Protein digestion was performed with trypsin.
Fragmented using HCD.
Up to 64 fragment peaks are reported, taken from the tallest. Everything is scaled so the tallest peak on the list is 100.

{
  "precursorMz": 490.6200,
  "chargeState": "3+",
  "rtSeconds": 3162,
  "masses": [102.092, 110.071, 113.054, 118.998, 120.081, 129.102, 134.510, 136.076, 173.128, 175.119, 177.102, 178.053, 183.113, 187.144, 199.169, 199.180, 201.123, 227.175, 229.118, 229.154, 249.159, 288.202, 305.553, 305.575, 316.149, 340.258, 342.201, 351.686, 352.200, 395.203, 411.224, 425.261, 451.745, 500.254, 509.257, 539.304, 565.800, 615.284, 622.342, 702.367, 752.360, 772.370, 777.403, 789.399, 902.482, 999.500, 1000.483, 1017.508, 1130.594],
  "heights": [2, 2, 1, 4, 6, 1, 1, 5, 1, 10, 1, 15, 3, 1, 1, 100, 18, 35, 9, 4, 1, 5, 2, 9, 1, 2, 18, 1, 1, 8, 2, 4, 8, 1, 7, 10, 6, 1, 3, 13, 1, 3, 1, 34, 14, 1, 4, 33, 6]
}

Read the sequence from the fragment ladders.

Precursor neutral mass is 1468.838 Da (m/z 490.6200, charge state 3+).

y ladder (C-terminus first), start = water + proton (19.018):
y1 175.119: +156.101 = R
y2 288.202: +113.083 = L/I
y3 425.261: +137.059 = H
y4 539.304: +114.043 = N
y5 702.367: +163.063 = Y
y6 789.399: +87.032 = S
y7 902.482: +113.083 = L/I
y8 1017.508: +115.026 = D
y9 1130.594: +113.086 = L/I
MH+ exceeds the last y ion by 339.25, corresponding to residues left unassigned

b series | from N-terminus | start H+ (1.007):
b2 227.175: +226.168 = tentatively L/I + L/I
b3 340.258: +113.083 = L/I

Result: [gap 226.168]LLDLSYNHLR, incomplete where a mass is shown. Each L may be isoleucine.

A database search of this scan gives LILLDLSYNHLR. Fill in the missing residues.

226.168 Da is LI, whose residues add up to 226.168.
Whole peptide: calculated 1468.840 Da, measured 1468.838.

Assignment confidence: 0.99
Peak identities: 110.071 = imm(H), 136.076 = imm(Y), 173.128 = int LS-CO, 175.119 = y1, 183.113 = int LS-H2O, 199.180 = a2, 201.123 = int LS, 227.175 = b2, 229.118 = int LD, 288.202 = y2, 316.149 = int DLS, 340.258 = b3, 342.201 = int LLD, 351.686 = y5 2+, 395.203 = y6 2+, 425.261 = y3, 451.745 = y7 2+, 500.254 = y8-H2O 2+, 509.257 = y8 2+, 539.304 = y4, 565.800 = y9 2+, 622.342 = y10 2+, 702.367 = y5, 772.370 = y6-NH3, 789.399 = y6, 902.482 = y7, 999.500 = y8-H2O, 1000.483 = y8-NH3, 1017.508 = y8, 1130.594 = y9